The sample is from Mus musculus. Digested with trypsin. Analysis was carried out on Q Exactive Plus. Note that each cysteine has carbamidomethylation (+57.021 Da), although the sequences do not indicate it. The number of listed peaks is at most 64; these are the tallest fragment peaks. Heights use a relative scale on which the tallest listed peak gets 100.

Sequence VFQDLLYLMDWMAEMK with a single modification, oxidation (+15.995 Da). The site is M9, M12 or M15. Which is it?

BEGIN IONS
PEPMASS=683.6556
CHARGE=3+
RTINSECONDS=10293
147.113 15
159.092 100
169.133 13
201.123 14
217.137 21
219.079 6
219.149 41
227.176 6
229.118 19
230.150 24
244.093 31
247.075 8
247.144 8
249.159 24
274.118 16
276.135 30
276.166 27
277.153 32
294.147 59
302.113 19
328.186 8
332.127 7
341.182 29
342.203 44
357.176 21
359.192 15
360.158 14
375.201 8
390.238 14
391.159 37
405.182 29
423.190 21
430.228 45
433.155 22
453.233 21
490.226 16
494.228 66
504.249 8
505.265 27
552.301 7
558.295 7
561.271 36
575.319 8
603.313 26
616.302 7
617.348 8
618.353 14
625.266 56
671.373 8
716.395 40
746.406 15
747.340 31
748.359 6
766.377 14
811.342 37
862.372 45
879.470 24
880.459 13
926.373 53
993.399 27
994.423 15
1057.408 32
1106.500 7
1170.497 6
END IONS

The signal assigned to y2 at 294.147, y3 at 423.190 and y4 at 494.228 is compatible with M15 and not with M12. Take y2 at 294.147, y4 at 494.228 and y5 at 625.266: this evidence fits M15 and not M9. M15 is the modified position, so the peptide reads VFQDLLYLMDWMAEM(ox)K.

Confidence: 99%
Ion assignments:
y1: 147.11
immonium W: 159.09
int. DL-CO: 201.12
int. MD-CO: 219.08
a2: 219.15
int. LL: 227.18
int. DL: 229.12
y2-CH4SO: 230.15
int. QD: 244.09
int. MD: 247.08
b2: 247.14
int. LY-CO: 249.16
int. DW-CO: 274.12
y2-H2O: 276.14
int. LY: 277.15
y2: 294.15
int. DW: 302.11
int. MAE: 332.13
int. DLL: 342.20
int. QDL: 357.18
y3-CH4SO: 359.19
int. LMD: 360.16
b3: 375.20
int. LLY: 390.24
int. FQD: 391.16
y3-H2O: 405.18
y3: 423.19
y4-CH4SO: 430.23
int. MDW: 433.16
b4: 490.23
y4: 494.23
int. DLLY: 505.27
y5-CH4SO: 561.27
a5: 575.32
b5: 603.31
y5: 625.27
b6: 716.40
y6: 811.34
y7-CH4SO: 862.37
b7: 879.47
y7: 926.37
y8: 1057.41
y9-CH4SO: 1106.50
y9: 1170.50